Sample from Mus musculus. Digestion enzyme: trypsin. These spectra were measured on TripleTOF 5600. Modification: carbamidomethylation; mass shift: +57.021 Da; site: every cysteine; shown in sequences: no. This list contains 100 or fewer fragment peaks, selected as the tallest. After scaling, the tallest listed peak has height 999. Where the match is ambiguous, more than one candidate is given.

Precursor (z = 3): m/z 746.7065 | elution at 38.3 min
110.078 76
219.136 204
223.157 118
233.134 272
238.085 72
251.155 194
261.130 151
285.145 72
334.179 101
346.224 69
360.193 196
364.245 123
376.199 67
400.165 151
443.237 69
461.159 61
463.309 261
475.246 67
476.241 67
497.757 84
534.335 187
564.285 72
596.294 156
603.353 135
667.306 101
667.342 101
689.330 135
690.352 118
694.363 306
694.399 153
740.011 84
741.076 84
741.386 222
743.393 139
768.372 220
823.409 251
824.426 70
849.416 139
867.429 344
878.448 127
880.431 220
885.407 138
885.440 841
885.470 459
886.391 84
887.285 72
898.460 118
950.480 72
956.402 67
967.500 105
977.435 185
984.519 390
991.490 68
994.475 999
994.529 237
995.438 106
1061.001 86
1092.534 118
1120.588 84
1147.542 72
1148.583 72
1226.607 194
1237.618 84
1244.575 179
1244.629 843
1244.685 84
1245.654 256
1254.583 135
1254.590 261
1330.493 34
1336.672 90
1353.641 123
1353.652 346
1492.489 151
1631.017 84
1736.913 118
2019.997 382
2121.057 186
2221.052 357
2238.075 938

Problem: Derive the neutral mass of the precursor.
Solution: Using (m/z − 1.00728) × 3, the mass is 2237.098 Da.

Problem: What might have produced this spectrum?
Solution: HIIVACEGNPYVPVHFDATV, 99%

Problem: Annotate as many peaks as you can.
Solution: 219.136 (y2+), 223.157 (a2+), 251.155 (b2+), 346.224 (b3-H2O+), 360.193 (int(PYV)), 463.309 (b4+), 534.335 (b5+), 689.330 (y6+), 694.363 (b6+), 823.409 (b7+), 867.429 (y8-H2O+), 880.431 (b8+), 885.440 (y8+), 977.435 (b9-NH3+), 984.519 (y9+), 994.475 (b9+), 1061.001 (b19++), 1226.607 (y11-H2O+), 1244.629 (y11+), 1254.590 (b11+), 1353.652 (b12+), 2019.997 (b18+), 2121.057 (b19+)

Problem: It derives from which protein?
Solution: Ribonuclease pancreatic (Rnase1, P00683), residues 130 to 149 (other genes whose proteins hold it: 1).